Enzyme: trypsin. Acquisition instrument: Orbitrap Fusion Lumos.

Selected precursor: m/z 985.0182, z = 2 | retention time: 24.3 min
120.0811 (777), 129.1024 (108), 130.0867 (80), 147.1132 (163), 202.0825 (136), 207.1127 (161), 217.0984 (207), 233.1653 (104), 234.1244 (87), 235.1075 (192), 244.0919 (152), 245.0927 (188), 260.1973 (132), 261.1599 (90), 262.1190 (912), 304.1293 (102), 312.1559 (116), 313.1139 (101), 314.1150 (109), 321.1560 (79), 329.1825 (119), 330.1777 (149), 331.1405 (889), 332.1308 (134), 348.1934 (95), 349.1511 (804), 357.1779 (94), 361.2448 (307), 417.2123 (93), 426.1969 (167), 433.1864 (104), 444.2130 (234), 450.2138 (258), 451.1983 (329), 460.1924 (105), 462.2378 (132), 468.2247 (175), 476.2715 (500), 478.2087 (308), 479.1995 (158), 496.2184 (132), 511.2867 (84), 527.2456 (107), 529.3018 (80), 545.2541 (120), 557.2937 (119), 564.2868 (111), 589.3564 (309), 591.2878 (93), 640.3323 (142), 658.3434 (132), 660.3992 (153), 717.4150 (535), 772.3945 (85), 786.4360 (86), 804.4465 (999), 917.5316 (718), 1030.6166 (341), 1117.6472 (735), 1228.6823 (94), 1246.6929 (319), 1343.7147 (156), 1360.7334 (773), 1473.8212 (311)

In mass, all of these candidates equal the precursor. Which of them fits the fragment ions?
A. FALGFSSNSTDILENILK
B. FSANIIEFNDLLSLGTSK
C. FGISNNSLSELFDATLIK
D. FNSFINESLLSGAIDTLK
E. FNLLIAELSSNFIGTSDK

Choice D (FNSFINESLLSGAIDTLK). b and y ions that find a matching peak: 2 for A, 2 for B, 3 for C, 17 for D and 3 for E.

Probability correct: 0.99
Fragment assignments: immonium F (120.08); y(1)-H2O (129.10); y(1)-NH3 (130.09); y(1) (147.11); int. NS (202.08); int. SF-CO (207.11); int. SF-H2O (217.10); int. FI-CO (233.17); a(2) (234.12); int. SF (235.11); int. NE (244.09); b(2)-NH3 (245.09); y(2) (260.20); int. FI (261.16); b(2) (262.12); a(3) (321.16); int. LSGA (329.18); b(3)-H2O (331.14); int. SFI (348.19); b(3) (349.15); int. INE (357.18); y(3) (361.24); int. INES (444.21); int. NSFI (462.24); a(4) (468.22); y(4) (476.27); b(4)-H2O (478.21); b(4) (496.22); y(5) (589.36); b(5)-H2O (591.29); y(6) (660.40); y(7) (717.42); y(8)-H2O (786.44); y(8) (804.45); y(9) (917.53); y(10) (1030.62); y(11) (1117.65); y(12)-H2O (1228.68); y(12) (1246.69); y(13)-NH3 (1343.71); y(13) (1360.73); y(14) (1473.82)